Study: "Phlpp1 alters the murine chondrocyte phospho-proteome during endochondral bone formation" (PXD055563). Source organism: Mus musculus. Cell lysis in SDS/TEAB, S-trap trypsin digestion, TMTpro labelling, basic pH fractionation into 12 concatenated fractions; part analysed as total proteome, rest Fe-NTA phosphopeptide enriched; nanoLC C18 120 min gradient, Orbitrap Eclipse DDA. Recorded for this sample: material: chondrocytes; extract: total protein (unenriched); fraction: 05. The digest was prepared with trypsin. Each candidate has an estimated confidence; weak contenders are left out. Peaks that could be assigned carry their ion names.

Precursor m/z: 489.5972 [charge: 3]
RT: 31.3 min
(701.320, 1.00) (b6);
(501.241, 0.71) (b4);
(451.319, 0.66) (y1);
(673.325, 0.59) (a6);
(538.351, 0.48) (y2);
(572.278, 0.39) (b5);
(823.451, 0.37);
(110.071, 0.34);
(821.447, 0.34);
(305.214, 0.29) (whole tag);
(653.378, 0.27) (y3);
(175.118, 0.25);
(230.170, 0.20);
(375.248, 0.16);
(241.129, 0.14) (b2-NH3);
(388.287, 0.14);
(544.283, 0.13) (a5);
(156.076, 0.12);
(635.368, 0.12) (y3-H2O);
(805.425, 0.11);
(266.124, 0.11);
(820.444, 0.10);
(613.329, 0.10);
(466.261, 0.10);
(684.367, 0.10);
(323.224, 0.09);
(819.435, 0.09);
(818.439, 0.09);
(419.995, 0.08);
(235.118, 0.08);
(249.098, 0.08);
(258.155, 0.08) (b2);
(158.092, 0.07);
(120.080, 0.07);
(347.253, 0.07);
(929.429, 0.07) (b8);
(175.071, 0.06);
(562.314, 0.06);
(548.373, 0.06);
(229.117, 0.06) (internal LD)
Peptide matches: {"TRQDAELDSK[TMTpro]": "confident"}
Molecular formula: C54[13C]7H104N16[15N]2O23; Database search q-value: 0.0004; From protein: Zinc finger transcription factor Trps1 (Trps1, Q925H1); Location: 254-263; Order taken from the database: T1-R2, Q3-D4